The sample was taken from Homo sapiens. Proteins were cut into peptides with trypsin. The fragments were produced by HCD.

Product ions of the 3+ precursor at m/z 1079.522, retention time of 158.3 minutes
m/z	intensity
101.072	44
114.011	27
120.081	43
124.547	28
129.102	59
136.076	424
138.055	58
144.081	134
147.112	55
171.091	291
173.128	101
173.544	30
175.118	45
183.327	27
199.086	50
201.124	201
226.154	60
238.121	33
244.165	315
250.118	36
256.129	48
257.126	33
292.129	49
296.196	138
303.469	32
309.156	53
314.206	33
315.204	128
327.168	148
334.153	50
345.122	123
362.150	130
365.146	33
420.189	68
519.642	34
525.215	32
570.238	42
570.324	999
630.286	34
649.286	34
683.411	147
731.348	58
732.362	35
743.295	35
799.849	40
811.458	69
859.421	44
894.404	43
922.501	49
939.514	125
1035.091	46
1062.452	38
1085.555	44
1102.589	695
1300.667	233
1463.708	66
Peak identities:
147.112 y1
244.165 y2
315.204 y3
570.324 y6
683.411 y7
811.458 y8
939.514 y9
1102.589 y10
129.102 y1-H2O
226.154 y2-H2O
922.501 y9-NH3
1085.555 y10-NH3
173.128 internal-IS-CO
201.124 internal-IS
256.129 internal-PGT
257.126 internal-QQ
292.129 internal-YQ
327.168 internal-PGTA
420.189 internal-YQQ
101.072 Q immonium
136.076 Y immonium
Candidate sequences:
1. (+42.01)-VTISC(+57.02)TGSSSNIGAGYDVHWYQQLPGTAPK (confidence 90%)
Modifications: acetylation on the N-terminus and carbamidomethylation on C5; Formula: C142H214N38O47S; Bonds covered: 8 of 29; Species: Homo sapiens